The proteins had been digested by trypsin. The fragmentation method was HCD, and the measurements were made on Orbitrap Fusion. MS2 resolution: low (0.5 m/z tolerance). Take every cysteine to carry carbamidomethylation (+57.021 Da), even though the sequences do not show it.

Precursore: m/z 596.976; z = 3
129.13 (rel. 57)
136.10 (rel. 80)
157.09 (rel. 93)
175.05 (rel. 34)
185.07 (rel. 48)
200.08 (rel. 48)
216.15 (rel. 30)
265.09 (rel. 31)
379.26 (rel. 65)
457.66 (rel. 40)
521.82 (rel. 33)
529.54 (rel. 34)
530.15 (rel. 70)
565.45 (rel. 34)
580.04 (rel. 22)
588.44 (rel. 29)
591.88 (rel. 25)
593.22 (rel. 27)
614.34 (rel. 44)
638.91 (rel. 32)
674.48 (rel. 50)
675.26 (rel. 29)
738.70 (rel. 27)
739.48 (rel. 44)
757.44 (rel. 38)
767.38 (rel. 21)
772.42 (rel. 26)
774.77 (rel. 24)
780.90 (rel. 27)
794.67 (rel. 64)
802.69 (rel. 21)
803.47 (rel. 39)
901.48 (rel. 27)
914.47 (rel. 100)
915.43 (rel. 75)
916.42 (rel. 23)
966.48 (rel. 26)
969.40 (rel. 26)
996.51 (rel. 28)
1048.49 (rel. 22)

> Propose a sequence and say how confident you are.
AIQEAFSKPGELDIDR [confident, 99%]

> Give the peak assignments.
y8+ (914.47), a2+ or y1-H2O+ (157.09), y8+ iso1 (915.43), y12++ (674.48), b2+ (185.07), y8++ (457.66), y1+ (175.05), y10++ (565.45), y9++ (521.82), y11++ (638.91), y13++ (738.70), b11++ (580.04), y14++ (802.69)

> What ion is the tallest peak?
Assignment for m/z 914.47: y8+, i.e. the last 8 residues (PGELDIDR), charge 1+.

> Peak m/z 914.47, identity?
The ion observed at m/z 914.47 is y8+. It represents the last 8 residues (PGELDIDR), charge 1+.

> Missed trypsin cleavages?
Zero missed sites.